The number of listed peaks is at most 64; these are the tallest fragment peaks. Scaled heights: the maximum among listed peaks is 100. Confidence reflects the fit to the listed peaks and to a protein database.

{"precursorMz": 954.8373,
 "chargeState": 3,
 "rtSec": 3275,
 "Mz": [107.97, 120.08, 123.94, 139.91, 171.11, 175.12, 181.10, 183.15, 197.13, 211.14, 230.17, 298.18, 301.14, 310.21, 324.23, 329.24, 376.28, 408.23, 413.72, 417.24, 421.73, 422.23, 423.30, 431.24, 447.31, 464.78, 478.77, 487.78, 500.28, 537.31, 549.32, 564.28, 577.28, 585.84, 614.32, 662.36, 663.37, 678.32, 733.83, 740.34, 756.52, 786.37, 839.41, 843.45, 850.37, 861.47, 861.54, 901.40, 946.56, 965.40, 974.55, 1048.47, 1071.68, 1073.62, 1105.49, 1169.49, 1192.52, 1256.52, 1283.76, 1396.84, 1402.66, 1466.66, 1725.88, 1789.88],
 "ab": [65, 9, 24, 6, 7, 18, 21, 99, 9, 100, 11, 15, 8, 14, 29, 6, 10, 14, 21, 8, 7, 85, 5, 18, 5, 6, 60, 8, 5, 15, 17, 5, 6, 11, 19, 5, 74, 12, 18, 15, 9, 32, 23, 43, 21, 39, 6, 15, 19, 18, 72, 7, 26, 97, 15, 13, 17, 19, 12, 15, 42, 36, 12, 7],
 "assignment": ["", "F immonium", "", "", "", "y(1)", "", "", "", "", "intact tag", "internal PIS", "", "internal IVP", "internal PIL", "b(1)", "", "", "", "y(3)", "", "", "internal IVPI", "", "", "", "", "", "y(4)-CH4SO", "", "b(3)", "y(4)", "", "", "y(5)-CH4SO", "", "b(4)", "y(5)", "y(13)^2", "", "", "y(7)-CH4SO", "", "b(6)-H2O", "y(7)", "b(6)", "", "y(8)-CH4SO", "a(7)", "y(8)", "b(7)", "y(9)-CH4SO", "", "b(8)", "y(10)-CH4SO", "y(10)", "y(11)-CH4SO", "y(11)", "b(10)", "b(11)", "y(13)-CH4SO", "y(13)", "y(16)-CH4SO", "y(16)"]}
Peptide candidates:
1) [+229.1629]-VGYNPTIVPILPISGFN[+0.9840]GDNM[+15.9949]LER	confident
Chemical formula: C126[13C]4H205N30[15N]O39S; Bond coverage: 16 of 23; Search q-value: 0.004; Measured neutral mass: 2861.490 Da

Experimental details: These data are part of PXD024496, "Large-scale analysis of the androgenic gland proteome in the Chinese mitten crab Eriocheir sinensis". Sample: Eriocheir sinensis. Conditions of this sample: material: androgenic gland. The digest was prepared with trypsin. The spectra come from Q Exactive HF, and fragmentation was by HCD.